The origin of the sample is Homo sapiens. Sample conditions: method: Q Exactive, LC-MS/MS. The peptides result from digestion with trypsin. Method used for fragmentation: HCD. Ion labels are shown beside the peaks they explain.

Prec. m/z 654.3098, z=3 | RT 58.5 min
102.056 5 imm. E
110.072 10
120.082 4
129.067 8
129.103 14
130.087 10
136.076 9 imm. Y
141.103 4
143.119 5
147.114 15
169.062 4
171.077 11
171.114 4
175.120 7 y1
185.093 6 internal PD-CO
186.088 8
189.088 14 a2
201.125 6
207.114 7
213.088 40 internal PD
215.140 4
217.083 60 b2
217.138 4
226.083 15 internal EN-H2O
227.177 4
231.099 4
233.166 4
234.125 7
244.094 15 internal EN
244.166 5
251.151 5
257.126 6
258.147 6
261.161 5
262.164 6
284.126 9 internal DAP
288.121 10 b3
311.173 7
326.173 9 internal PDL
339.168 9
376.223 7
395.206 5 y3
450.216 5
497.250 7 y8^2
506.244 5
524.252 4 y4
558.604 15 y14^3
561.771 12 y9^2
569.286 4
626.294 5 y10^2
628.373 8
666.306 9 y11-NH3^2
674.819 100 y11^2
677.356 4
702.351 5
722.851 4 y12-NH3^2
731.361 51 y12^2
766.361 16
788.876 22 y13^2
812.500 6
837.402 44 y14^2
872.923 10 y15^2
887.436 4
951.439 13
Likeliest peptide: TDAPDLPEENQAREGYR 0.99
Mods: none
Elemental formula: C81H125N25O32
Source protein: Complement C5 (C5, P01031)
Species: Homo sapiens
Measured neutral mass: 1959.908 Da
Order not shown by the fragments: T1-D2, N10-R13, G15-Y16